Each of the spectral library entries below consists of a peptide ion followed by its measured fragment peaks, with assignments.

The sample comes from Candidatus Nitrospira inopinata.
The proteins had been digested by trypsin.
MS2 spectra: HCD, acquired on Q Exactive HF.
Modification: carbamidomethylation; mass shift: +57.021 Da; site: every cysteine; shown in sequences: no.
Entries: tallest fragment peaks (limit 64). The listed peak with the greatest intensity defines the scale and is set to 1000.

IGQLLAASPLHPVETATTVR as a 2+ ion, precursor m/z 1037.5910
146.743[42], 175.119[177] (y1), 178.054[187], 186.088[53] (internal GQ), 210.026[184], 212.042[37]
215.410[50], 227.176[60] (internal LL), 293.070[141], 298.214[46] (internal LLA), 299.172[525] (b3), 325.186[46]
367.235[110], 370.209[48], 384.261[106] (a4), 412.256[261] (b4), 438.272[85], 466.266[61]
480.318[90], 483.294[132], 497.345[59] (a5), 525.341[80] (b5), 537.306[44], 551.357[90]
554.331[101], 555.803[42] (y10²⁺), 568.383[40] (a6), 579.351[39] (b6-NH3), 596.381[73] (b6), 641.362[51]
648.368[139] (y6), 660.869[116] (y12²⁺), 667.415[47] (b7), 704.385[86] (y13²⁺), 736.438[56] (b8-H2O), 739.902[72] (y14²⁺)
754.451[53] (b8), 775.422[129] (y15²⁺), 777.410[49] (y7), 819.111[75], 819.447[95], 819.780[62]
831.965[123] (y16²⁺), 888.508[59] (y17²⁺), 973.533[926] (y9), 981.044[60] (y19²⁺), 1015.583[81], 1016.064[89]
1016.553[49], 1028.584[137] (precursor-H2O²⁺), 1029.543[53], 1073.653[65] (a11), 1101.646[202] (b11), 1110.593[282] (y10)
1223.677[55] (y11), 1320.731[1000] (y12), 1388.668[85], 1390.755[40], 1391.733[132], 1407.762[510] (y13)
1433.703[44], 1478.800[468] (y14), 1549.836[490] (y15), 1662.921[186] (y16)
Confidence: confident

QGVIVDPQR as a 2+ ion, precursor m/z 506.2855
70.066[110] (immonium P), 72.082[204] (immonium V), 84.045[79] (immonium Q-NH3), 84.082[38], 85.011[30], 86.097[466] (immonium L/I)
92.017[32], 101.072[70] (a1), 110.072[84], 112.088[29] (immonium R-NH3), 115.087[26], 116.071[74]
120.081[62], 127.087[35], 129.103[59], 134.994[29], 136.076[30], 140.082[27]
141.066[24], 158.093[48] (a2), 168.077[162] (b2-H2O), 169.061[32] (b2-NH3), 172.072[50], 175.119[176] (y1)
176.021[25], 178.054[146], 181.073[23], 185.165[76] (internal VI-CO), 186.088[114] (b2), 187.108[28]
210.026[48], 213.124[39], 213.160[29] (internal VI), 219.113[27], 226.119[37] (internal PQ), 239.151[22]
240.135[61], 267.146[104] (b3-H2O), 268.130[91] (b3-NH3), 278.052[30], 285.156[162] (b3), 294.157[27]
302.151[55], 320.161[38], 352.235[25], 353.219[105], 373.188[35], 380.230[52] (b4-H2O)
381.214[59] (b4-NH3), 383.204[57] (y3-NH3), 400.231[1000] (y3), 419.727[22], 447.730[66], 479.299[32] (b5-H2O)
497.280[150] (precursor-H2O²⁺), 497.787[35], 515.259[151] (y4), 594.326[111] (b6-H2O), 614.327[222] (y5), 727.412[191] (y6)
742.368[36], 785.405[23], 826.480[55] (y7), 883.501[39] (y8)
Confidence: confident

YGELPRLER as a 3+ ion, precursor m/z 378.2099
84.082[26], 86.097[454] (immonium L/I), 91.055[72], 102.056[17] (immonium E), 112.087[34] (immonium R-NH3), 113.072[16]
115.087[48], 116.071[56], 119.050[123], 120.081[51], 127.087[27], 129.103[18]
131.082[22], 136.076[1000] (immonium Y), 141.066[34], 143.082[30], 147.044[116], 148.076[27]
158.093[20] (y1-NH3), 159.077[64] (internal GE-CO), 169.134[17], 173.129[15], 175.119[236] (y1), 187.072[81] (internal GE)
191.118[18], 193.098[28] (a2), 197.129[32], 201.124[17], 215.139[23], 221.093[29] (b2)
242.666[177], 254.150[42], 271.177[16], 280.170[60], 288.203[24], 299.208[17]
327.191[85] (y5-NH3²⁺), 335.704[108] (y5²⁺), 383.733[29] (y6-NH3²⁺), 386.210[39], 387.272[35], 392.246[256] (y6²⁺)
417.247[21] (y3), 447.763[45] (y7-H2O²⁺), 456.768[127] (y7²⁺), 459.744[17], 467.298[18], 467.761[16]
476.273[19] (y8-H2O²⁺), 476.766[26] (y8-NH3²⁺), 484.325[376], 485.278[949] (y8²⁺), 495.263[23], 556.321[14] (y4-NH3)
597.409[43], 610.369[21], 628.378[18], 653.374[148] (y5-NH3), 670.401[14] (y5), 684.443[24]
766.459[23] (y6-NH3), 767.445[28], 795.437[45], 813.447[22]
Confidence: confident